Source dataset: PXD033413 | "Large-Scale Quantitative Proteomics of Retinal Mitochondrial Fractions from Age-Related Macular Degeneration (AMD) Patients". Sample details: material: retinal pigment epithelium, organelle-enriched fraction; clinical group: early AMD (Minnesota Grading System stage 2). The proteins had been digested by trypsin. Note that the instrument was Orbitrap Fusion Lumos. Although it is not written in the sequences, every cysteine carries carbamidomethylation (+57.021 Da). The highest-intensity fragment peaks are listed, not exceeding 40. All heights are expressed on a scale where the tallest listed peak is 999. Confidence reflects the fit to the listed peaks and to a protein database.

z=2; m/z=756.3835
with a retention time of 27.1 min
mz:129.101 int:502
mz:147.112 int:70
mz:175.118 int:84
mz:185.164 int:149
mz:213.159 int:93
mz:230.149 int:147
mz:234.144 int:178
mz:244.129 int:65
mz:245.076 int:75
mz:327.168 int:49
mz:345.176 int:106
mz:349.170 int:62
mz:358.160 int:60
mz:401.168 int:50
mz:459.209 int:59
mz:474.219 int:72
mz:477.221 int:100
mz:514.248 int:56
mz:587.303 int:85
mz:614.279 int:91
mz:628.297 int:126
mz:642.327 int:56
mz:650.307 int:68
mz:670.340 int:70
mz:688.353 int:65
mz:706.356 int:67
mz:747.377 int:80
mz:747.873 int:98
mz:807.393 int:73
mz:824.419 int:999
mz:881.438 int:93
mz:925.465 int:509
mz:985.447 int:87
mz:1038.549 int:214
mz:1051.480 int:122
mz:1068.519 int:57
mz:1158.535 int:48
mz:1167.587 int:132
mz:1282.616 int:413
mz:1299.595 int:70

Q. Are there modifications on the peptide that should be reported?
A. No reportable modification.

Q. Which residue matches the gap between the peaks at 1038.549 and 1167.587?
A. The distance between the peaks is 129.038, which fits the residue mass of glutamate (E), 129.043.

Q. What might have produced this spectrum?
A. TKDELTPLHCAAR
Est. probability: 99%

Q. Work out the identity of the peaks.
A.
mz,ion
175.118,y1
230.149,b2
244.129,internal-KD
245.076,internal-DE
327.168,b3-H2O
345.176,b3
358.160,internal-DEL
459.209,y4-H2O
474.219,b4
477.221,y4
587.303,b5
614.279,y5
650.307,internal-PLHCAA
670.340,b6-H2O
688.353,b6
747.377,precursor-H2O²⁺
747.873,precursor-NH3²⁺
807.393,y7-NH3
824.419,y7
925.465,y8
1038.549,y9
1167.587,y10
1282.616,y11

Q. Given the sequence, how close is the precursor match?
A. We calculate m/z 756.3854, so the error is -2.5 ppm.

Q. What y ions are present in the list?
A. y1, y4, y5, y7, y8, y9, y10 and y11.

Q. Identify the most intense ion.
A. The ion observed at m/z 824.419 is y7. It represents the last 7 residues (PLHCAAR), charge 1+.